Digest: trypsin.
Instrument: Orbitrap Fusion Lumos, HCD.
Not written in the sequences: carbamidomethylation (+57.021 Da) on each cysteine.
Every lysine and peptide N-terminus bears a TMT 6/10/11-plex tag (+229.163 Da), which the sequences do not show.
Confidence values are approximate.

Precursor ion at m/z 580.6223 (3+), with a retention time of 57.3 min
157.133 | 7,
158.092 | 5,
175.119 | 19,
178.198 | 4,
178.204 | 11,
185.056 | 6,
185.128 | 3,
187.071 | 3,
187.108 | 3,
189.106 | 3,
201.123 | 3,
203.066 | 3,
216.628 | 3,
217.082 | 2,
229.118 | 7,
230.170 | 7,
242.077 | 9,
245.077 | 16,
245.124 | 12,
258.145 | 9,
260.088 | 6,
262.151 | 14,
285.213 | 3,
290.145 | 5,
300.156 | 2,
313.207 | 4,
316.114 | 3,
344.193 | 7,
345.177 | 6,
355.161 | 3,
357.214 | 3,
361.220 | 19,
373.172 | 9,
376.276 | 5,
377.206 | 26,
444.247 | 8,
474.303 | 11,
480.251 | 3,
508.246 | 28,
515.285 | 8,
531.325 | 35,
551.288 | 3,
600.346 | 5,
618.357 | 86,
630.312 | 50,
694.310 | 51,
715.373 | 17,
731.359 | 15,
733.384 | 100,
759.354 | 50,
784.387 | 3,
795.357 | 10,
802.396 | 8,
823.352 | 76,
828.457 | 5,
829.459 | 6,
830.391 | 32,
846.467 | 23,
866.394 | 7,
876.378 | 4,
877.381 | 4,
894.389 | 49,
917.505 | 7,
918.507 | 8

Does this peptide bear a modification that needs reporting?
Yes. To report: oxidation on M1.

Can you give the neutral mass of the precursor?
It comes to 1738.845 Da, via (m/z − 1.00728) × 3.

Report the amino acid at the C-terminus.
Arginine, i.e. R.

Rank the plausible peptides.
M(ox)MADEALDSGLVSR (0.95)

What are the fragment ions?
175.119  y1 +R
262.151  y2 +S
361.220  y3 +V
474.303  y4 +L
531.325  y5 +G
618.357  y6 +S
733.384  y7 +D
846.467  y8 +L
917.505  y9 +A
377.206  b1 +M(ox)
508.246  b2 +M
694.310  b4 +AD
823.352  b5 +E
894.389  b6 +A
158.092  y1-17
245.124  y2-17
344.193  y3-17
600.346  y6-18
715.373  y7-18
828.457  y8-18
444.247  b2-64
515.285  b3-64
630.312  b4-64
759.354  b5-64
830.391  b6-64
876.378  b6-18
480.251  a2
551.288  a3
795.357  a5
866.394  a6
157.133  internal AL-28
185.056  internal DS-18
185.128  internal AL
187.071  internal AD
187.108  internal VS
201.123  internal LD-28
203.066  internal DS
217.082  internal DE-28
229.118  internal LD
242.077  internal DSG-18
245.077  internal DE
258.145  internal SGL
260.088  internal DSG
300.156  internal ALD
316.114  internal ADE
357.214  internal SGLV
373.172  internal LDSG
230.170  intact tag
877.381  b6-18 isotope
918.507  y9 isotope